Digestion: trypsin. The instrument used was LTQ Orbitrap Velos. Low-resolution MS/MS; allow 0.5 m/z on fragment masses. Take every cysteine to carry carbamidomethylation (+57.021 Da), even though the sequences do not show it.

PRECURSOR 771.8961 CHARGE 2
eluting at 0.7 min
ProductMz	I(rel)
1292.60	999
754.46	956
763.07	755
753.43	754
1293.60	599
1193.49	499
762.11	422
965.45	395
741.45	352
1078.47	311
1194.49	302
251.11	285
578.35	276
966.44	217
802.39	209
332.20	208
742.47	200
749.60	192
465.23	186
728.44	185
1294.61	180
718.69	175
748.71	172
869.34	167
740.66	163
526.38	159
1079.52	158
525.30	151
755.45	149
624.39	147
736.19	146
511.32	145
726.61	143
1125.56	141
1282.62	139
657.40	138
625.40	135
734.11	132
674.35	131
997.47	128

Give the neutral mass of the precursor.
That works out to 1541.778 Da: (m/z − 1.00728) × 2.

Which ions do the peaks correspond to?
674.35 -> y6, 802.39 -> y7 +Q, 965.45 -> y8 +Y, 1078.47 -> y9 +L, 1193.49 -> y10 +D, 1292.60 -> y11 +V, 251.11 -> b2 +HL, 465.23 -> b4 +VD, 578.35 -> b5 +L, 741.45 -> b6 +Y, 869.34 -> b7 +Q, 997.47 -> b8 +Q, 1125.56 -> b9 +Q, 332.20 -> b3-H2O, 763.07 -> p-H2O²⁺, 742.47 -> b6 iso1, 966.44 -> y8 iso1, 1079.52 -> y9 iso1, 1194.49 -> y10 iso1, 1293.60 -> y11 iso1

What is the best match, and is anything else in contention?
HLVDLYQQQGVDK - 99%